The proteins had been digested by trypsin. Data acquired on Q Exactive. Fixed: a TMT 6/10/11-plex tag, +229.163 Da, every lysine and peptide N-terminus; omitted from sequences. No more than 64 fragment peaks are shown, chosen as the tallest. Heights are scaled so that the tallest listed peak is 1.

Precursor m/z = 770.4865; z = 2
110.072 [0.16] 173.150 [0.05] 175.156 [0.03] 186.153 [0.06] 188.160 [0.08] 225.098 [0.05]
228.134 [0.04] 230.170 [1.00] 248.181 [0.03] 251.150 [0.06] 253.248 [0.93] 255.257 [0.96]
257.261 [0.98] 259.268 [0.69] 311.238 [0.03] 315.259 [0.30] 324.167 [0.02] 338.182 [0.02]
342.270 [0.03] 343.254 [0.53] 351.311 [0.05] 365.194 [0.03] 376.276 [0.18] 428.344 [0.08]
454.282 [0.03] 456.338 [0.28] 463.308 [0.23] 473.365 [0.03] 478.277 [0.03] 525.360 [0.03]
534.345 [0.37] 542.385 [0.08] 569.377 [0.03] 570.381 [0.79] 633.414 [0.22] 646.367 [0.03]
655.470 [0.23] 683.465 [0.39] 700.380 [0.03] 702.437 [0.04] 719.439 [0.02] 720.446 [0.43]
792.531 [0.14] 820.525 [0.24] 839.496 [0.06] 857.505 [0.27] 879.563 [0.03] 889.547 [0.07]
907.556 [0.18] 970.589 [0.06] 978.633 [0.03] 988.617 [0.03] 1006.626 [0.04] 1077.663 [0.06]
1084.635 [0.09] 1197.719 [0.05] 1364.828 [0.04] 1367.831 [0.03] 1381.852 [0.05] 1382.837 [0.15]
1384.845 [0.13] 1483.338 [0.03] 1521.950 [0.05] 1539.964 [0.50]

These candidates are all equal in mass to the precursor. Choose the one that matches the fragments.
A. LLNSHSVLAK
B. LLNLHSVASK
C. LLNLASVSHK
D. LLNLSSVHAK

Final answer: B, LLNLHSVASK.

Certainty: firm, 99%
Fragment ions:
H immonium: 110.07
internal-HS: 225.10
internal-LN: 228.13
intact tag: 230.17
internal-LH: 251.15
a1+: 315.26
internal-HSV: 324.17
internal-LHS: 338.18
b1+: 343.25
internal-NLH: 365.19
y1+: 376.28
a2+: 428.34
b6++: 454.28
b2+: 456.34
y2+: 463.31
internal-LNLH: 478.28
y3+: 534.35
a3+: 542.39
b3+: 570.38
y4+: 633.41
a4+: 655.47
b4+: 683.47
y5-H2O+: 702.44
y5+: 720.45
a5+: 792.53
b5+: 820.53
y6-H2O+: 839.50
y6+: 857.51
a6+: 879.56
b6-H2O+: 889.55
b6+: 907.56
y7+: 970.59
a7+: 978.63
b7-H2O+: 988.62
b7+: 1006.63
b8+: 1077.66
y8+: 1084.64
y9+: 1197.72
parent+: 1539.96